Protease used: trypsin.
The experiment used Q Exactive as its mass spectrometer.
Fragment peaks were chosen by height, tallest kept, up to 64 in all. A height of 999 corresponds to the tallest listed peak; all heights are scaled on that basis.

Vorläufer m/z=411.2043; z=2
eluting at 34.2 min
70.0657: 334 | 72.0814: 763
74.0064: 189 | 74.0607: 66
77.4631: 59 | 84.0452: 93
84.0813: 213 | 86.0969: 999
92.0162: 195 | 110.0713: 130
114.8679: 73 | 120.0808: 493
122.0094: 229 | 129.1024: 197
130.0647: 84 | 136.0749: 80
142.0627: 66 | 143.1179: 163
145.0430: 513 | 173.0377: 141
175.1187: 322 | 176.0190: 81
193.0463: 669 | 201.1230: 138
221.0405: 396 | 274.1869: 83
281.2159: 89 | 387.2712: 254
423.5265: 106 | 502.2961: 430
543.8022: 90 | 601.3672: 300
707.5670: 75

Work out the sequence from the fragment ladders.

The neutral mass is 820.394 Da for the 2+ precursor at m/z 411.2043.

y series from the C-terminal end, starting value H2O + H+ (19.018):
y1 175.1187: +156.1009 = R
y2 274.1869: +99.0682 = V
y3 387.2712: +113.0843 = L/I
y4 502.2961: +115.0249 = D
y5 601.3672: +99.0711 = V
Delta (MH+ - last y): 220.03 = a gap, perhaps A + C(+45.99)

Together the steps give [220.03]VDLVR, with each open stretch written as its mass. L = Leu or Ile.

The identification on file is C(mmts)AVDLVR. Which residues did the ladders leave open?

The gap of 220.03 is C(mmts)A, calculated 220.034.
Total: 820.394 Da calculated, 820.394 Da from the precursor.

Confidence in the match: 99%
Fragment assignments: imm V 72.08; imm L/I 86.10; a1 122.01; y1 175.12; a2 193.05; b2 221.04; y2 274.19; y3 387.27; y4 502.30; y5 601.37